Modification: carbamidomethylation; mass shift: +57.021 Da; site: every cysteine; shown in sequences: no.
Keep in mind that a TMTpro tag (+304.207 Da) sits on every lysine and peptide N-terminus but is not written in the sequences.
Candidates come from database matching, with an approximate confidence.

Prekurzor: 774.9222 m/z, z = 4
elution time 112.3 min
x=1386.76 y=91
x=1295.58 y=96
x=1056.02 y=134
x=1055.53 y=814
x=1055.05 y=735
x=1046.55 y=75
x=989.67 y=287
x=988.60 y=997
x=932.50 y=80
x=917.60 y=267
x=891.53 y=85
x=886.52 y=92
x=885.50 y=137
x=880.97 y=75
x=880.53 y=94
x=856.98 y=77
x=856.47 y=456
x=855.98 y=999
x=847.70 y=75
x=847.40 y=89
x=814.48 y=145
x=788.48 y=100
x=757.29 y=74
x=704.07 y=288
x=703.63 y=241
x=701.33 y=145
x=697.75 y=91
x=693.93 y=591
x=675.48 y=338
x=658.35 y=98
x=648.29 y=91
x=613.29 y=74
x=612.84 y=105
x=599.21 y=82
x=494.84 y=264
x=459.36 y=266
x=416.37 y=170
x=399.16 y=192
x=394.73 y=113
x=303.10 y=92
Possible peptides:
1. WALLEAPDDAPYINPAGLAIDAVLQR - 99%
Modifications: only the fixed ones
Formula: C136[13C]7H223N33[15N]2O41
Theoretical neutral mass: 3095.6616 Da
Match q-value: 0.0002
Protein: Uncharacterized protein (KY5_1258, A0A291Q452)
Protein positions: 103-128
Organism: Streptomyces formicae
Measured neutral mass: 3095.660 Da
Assigned peaks: 303.10 [y(2)], 394.73 [b(4)++], 399.16 [y(3)-NH3], 416.37 [y(3)], 459.36 [b(5)++], 494.84 [b(6)++], 658.35 [b(9)++ or b(3)-NH3], 675.48 [b(3)], 693.93 [b(10)++], 701.33 [y(6)], 788.48 [b(4)], 814.48 [y(7)], 855.98 [y(16)++], 880.53 [b(13)++], 885.50 [y(8)], 886.52 [y(8) iso1], 891.53 [y(17)++], 917.60 [b(5)], 988.60 [b(6)], 989.67 [b(6) iso1], 1055.05 [y(20)++], 1386.76 [b(10)]

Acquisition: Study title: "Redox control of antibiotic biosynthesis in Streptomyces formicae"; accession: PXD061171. Organism(s): Streptomyces formicae. Conditions of this sample: material: whole-cell biomass; medium: SFM agar; time: 5 days growth. Proteolytic enzyme: trypsin. Instrument = Orbitrap Eclipse; fragmentation = CID. Fragments were measured at unit resolution, so match them within 0.5 m/z.